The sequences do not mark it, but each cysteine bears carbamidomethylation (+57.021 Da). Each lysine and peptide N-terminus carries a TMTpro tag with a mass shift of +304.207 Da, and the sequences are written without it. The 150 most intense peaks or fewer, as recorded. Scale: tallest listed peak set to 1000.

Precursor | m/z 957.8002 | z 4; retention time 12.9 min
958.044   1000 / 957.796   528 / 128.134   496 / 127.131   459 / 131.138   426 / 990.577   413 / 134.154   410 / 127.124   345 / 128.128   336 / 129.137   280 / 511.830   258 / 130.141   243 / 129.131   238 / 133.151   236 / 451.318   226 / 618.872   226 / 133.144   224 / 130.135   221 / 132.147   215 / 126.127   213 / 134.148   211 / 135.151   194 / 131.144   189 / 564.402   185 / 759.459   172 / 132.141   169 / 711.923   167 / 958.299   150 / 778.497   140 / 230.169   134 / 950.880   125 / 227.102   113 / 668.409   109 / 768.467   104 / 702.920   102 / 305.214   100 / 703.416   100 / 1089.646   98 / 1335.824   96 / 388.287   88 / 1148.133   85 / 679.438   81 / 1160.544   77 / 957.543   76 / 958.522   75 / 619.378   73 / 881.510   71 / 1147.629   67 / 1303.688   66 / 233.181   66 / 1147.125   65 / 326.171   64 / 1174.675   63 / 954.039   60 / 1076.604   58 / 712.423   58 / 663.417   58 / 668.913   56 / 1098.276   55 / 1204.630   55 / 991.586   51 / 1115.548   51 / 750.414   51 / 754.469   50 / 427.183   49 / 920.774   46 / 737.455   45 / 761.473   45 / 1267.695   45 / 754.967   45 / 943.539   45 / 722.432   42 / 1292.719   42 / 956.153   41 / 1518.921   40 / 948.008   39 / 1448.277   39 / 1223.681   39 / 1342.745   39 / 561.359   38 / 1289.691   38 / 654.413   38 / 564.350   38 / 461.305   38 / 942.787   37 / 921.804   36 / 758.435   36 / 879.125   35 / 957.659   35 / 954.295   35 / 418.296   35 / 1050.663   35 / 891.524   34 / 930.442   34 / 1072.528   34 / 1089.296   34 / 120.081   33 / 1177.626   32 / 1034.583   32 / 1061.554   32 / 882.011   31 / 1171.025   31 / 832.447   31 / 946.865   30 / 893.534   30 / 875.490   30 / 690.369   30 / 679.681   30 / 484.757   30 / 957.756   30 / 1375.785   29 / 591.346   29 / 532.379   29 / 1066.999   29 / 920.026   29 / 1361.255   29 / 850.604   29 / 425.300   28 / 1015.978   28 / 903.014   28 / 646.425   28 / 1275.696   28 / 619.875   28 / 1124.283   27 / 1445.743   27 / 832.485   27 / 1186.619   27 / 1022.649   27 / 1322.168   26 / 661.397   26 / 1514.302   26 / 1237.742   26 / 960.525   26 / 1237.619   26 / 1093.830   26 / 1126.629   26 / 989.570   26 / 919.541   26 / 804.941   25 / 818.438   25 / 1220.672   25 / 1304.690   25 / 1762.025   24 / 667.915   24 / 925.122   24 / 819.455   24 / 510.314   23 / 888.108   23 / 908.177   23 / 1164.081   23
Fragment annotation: 451.32 y1, 564.40 y2, 679.44 y3, 778.50 y4, 893.53 y5, 990.58 y6, 1089.65 y7, 761.47 y8(2+), 891.52 y10(2+), 920.03 y11(2+), 1147.13 y15(2+), 418.30 b1, 850.60 b2, 1022.65 b4, 511.83 b4(2+), 561.36 b5(2+), 618.87 b6(2+), 1335.82 b7, 668.41 b7(2+), 711.92 b8(2+), 768.47 b9(2+), 1762.03 b11, 881.51 b11(2+), 946.87 b18(3+), 1126.63 b23(3+), 702.92 b8-H2O(2+), 1518.92 b9-NH3, 759.46 b9-H2O(2+), 1361.26 b17-H2O(2+), 957.80 parent(4+), 227.10 internal-PE, 326.17 internal-PEV, 427.18 internal-PDVD, 532.38 internal-KV, 564.35 internal-MK, 663.42 internal-MKV, 750.41 internal-GEMK, 305.21 whole tag, 126.13 tag reporter, 127.12 tag reporter, 127.13 tag reporter, 128.13 tag reporter, 128.13 tag reporter, 129.13 tag reporter, 129.14 tag reporter, 130.14 tag reporter, 130.14 tag reporter, 131.14 tag reporter, 131.14 tag reporter, 132.14 tag reporter, 132.15 tag reporter, 133.14 tag reporter, 133.15 tag reporter, 134.15 tag reporter, 134.15 tag reporter, 135.15 tag reporter, 619.38 b6(2+) M+1, 619.88 b6(2+) M+2, 668.91 b7(2+) M+1, 703.42 b8-H2O(2+) M+1, 712.42 b8(2+) M+1, 882.01 b11(2+) M+1, 958.04 parent(4+) M+1, 958.30 parent(4+) M+2, 991.59 y6 M+1, 1147.63 y15(2+) M+1, 1148.13 y15(2+) M+2
Peptide: LKGDVDVSLPEVEGEMKVPDVDIK (0.99)
Formula: C146[13C]28H291N31[15N]8O52S; Calculated monoisotopic mass: 3827.1748 Da; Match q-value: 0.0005; Order taken from the database: G3-D4, P10-E11, V12-E13, E15-M16

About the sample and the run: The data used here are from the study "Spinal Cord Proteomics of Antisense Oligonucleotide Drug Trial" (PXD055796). The origin of the sample is Homo sapiens. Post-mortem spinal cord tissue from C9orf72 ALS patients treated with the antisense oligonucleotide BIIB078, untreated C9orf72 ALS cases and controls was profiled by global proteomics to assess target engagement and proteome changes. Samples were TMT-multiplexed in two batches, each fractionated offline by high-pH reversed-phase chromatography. Sample conditions: run type: fraction series; material: spinal cord tissue; extract: high-pH reversed-phase peptide fraction; fraction: 87. Protease for the digest: trypsin. The spectra come from Orbitrap Astral, and fragmentation was by HCD.